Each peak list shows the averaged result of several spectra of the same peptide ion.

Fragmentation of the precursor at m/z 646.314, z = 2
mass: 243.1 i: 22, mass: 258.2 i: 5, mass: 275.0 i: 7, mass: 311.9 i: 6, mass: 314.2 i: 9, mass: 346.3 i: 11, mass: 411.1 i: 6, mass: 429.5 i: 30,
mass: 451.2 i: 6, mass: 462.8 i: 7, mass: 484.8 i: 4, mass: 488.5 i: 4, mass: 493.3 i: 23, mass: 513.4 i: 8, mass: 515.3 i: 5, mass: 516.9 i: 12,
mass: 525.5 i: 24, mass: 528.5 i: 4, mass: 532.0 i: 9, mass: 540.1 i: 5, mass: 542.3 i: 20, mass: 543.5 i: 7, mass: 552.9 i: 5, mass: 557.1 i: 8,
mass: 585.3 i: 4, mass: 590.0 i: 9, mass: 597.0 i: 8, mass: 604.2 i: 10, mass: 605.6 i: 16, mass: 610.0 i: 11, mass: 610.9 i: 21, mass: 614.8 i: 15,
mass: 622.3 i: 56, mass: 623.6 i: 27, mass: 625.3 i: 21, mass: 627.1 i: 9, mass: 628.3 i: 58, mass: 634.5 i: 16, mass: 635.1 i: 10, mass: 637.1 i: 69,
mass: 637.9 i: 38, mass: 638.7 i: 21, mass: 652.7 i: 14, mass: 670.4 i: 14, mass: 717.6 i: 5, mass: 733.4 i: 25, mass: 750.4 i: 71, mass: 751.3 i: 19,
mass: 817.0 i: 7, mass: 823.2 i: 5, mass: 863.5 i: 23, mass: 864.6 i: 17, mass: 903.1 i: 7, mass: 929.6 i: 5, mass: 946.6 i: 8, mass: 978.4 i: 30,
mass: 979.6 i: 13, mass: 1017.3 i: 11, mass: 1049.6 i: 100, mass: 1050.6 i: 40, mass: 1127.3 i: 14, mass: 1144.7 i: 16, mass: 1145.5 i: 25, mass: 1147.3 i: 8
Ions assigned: 346.3 -> y3 | 493.3 -> y4 | 622.3 -> y5 | 311.9 -> y5^2 | 750.4 -> y6 | 863.5 -> y7 | 978.4 -> y8 | 1049.6 -> y9 | 525.5 -> y9^2 | 590.0 -> y10^2 | 243.1 -> b2 | 314.2 -> b3 | 542.3 -> b5 | 670.4 -> b6 | 946.6 -> b8 | 1145.5 -> b10 | 258.2 -> y2-17 | 733.4 -> y6-17 | 411.1 -> b4-18 | 637.1 -> prec-18^2 | 751.3 -> y6 isotope | 864.6 -> y7 isotope | 979.6 -> y8 isotope | 1050.6 -> y9 isotope
ID: LEADIQEM(+15.99)AQK (0.99)
Elemental formula: C53H90N14O21S
Calculated monoisotopic mass: 1290.6126 Da
Explained intensity: 57%
Species: Schizosaccharomyces pombe

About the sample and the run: The sample derives from Schizosaccharomyces pombe. Fragmentation used: CID. Fragment m/z values are accurate only to about 0.5.